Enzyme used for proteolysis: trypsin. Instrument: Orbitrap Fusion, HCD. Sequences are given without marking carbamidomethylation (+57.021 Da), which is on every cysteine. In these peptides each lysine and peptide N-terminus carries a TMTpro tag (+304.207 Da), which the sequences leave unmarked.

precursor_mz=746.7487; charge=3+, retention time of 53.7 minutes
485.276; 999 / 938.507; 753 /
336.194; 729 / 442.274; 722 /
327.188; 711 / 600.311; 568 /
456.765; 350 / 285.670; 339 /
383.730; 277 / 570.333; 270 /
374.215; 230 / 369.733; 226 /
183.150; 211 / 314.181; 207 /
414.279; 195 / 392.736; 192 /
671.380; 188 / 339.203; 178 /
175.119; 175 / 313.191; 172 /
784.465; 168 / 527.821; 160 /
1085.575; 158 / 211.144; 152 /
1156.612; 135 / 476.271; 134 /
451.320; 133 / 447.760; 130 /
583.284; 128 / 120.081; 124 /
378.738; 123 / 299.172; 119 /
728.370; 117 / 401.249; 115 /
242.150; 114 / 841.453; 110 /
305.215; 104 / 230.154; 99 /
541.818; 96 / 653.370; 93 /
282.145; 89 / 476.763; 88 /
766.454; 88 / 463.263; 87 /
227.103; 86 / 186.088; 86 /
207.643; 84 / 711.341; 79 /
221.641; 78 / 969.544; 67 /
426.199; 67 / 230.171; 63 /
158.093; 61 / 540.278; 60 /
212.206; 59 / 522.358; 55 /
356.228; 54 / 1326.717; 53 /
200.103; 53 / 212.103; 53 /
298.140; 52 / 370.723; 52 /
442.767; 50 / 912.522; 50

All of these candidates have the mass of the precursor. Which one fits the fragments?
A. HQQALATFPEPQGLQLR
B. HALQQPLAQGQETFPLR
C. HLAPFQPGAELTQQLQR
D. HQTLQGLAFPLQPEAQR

Chosen: D (HQTLQGLAFPLQPEAQR).

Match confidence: 99%
Peak annotations: 120.081 is immonium F; 158.093 is y1-NH3; 175.119 is y1; 183.150 is int PL-CO; 186.088 is int QG; 200.103 is int AQ; 211.144 is int PL; 221.641 is b1^2+; 227.103 is int PE; 242.150 is int LQ; 285.670 is b2^2+; 298.140 is int PEA; 299.172 is int LQG; 305.215 is tag ion; 327.188 is b3-H2O^2+; 336.194 is b3^2+; 339.203 is int PLQ; 374.215 is y3; 383.730 is b4-H2O^2+; 392.736 is b4^2+; 414.279 is a1; 426.199 is int QPEA; 442.274 is b1; 447.760 is b5-H2O^2+; 456.765 is b5^2+; 476.271 is b6-H2O^2+; 476.763 is b6-NH3^2+; 485.276 is b6^2+; 541.818 is b7^2+; 570.333 is b2; 583.284 is y5-NH3; 600.311 is y5; 653.370 is b3-H2O; 671.380 is b3; 711.341 is y6-NH3; 728.370 is y6; 766.454 is b4-H2O; 784.465 is b4; 841.453 is y7; 912.522 is b5; 938.507 is y8; 969.544 is b6; 1085.575 is y9; 1156.612 is y10; 1326.717 is y12